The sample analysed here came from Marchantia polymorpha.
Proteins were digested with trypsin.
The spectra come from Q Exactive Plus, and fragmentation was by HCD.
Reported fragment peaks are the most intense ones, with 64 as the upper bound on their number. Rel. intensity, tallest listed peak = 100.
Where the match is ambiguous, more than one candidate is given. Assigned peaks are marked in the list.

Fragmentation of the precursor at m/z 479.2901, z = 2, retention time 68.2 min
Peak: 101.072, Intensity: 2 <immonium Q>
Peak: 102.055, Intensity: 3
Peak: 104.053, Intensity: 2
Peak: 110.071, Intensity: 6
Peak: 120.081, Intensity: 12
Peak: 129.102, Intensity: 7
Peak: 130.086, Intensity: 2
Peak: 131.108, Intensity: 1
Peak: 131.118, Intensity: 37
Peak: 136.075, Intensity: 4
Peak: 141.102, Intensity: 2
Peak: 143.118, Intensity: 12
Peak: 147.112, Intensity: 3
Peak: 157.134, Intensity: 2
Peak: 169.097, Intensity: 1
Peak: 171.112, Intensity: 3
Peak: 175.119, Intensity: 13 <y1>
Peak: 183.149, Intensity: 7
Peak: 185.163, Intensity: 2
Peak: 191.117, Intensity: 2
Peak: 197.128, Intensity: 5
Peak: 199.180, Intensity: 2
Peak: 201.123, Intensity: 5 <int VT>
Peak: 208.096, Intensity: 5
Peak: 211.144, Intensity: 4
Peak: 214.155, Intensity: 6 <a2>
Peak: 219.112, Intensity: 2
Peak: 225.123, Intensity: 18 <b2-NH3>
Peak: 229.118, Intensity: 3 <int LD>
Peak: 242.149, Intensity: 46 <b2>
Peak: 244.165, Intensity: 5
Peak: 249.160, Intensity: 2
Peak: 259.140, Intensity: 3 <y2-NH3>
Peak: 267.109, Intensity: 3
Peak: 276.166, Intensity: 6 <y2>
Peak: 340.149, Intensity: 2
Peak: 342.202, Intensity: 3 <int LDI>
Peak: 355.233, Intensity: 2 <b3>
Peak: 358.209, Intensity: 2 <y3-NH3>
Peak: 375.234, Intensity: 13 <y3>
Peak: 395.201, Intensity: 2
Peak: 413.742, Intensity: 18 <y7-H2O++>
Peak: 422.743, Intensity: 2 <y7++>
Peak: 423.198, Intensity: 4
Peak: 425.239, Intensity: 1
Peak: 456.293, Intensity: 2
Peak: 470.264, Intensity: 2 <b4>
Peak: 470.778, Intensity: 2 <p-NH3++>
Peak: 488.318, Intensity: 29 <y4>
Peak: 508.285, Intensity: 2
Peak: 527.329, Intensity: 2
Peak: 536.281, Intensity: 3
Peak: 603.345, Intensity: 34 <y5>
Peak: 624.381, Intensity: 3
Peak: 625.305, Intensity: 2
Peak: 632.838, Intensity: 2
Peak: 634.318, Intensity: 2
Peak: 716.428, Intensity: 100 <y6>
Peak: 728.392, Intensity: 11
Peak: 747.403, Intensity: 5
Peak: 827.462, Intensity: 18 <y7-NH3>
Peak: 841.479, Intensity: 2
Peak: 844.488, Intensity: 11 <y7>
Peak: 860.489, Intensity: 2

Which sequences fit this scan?
LQLDIVTR
Confidence: high, 99%
Also possible: none found

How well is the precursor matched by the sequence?
Calculation gives m/z 479.2900, hence an error of +0.2 ppm.

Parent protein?
Vacuolar protein sorting-associated protein 52 A (Mp_6g21530, A0AAF6BUK5), residues 299 to 306; the same sequence is also encoded elsewhere (other genes: 1).

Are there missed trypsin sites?
None present.

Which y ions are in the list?
y1, y2, y3, y4, y5, y6 and y7.